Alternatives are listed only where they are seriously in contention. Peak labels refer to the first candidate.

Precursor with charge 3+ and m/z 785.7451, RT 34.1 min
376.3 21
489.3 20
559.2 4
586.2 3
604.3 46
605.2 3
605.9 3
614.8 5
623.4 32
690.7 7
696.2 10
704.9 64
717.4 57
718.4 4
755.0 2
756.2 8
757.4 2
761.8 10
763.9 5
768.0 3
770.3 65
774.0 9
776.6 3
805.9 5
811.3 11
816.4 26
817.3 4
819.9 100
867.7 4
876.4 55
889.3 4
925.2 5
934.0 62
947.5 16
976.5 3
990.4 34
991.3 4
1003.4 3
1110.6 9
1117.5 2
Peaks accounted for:
b12++ 819.9
b11++ 770.3
b10++ 704.9
b14++ 934.0
y4 717.4
b13++ 876.4
y3 604.3
b15++ 990.4
b9++ 623.4
y5 816.4
y1 376.3
y2 489.3
y6 947.5
b12-NH3++ or b12-H2O++ 811.3
b11-NH3++ or b11-H2O++ 761.8
b10-NH3++ or b10-H2O++ 696.2
y7 1110.6
y4 iso1 718.4
y5 iso1 817.3
b8++ 559.2
b6 889.3
y3 iso1 605.2
y3-H2O 586.2
b7 1003.4
b8 1117.5
Top candidate: (tmt)-HNSGTYNNQYMVLDLK(tmt)
Chance of being right: 0.99
Could also be: none found
Modifications: a TMT 6/10/11-plex tag on the N-terminus and a TMT 6/10/11-plex tag on K16
Molecular formula: C98[13C]8H165N25[15N]2O31S
Matched intensity: 91%
Bonds covered: 10 of 15
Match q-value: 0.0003
From protein: Phospholipase B-like 1 (Plbd1, Q8VCI0)
Location: 347-362
Species: Mus musculus

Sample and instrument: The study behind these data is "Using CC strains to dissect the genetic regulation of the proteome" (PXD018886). Sample source (organism): Mus musculus. Sample conditions: material: liver; strain: Collaborative Cross inbred strains (mixed); mixed: 10 Collaborative Cross mice of both sexes plus pooled reference channel. Peptides were produced with trypsin as the protease. The measurements used Orbitrap Fusion Lumos as the mass spectrometer and CID for fragmentation. Fragment masses are of low resolution, good to about 0.5 m/z.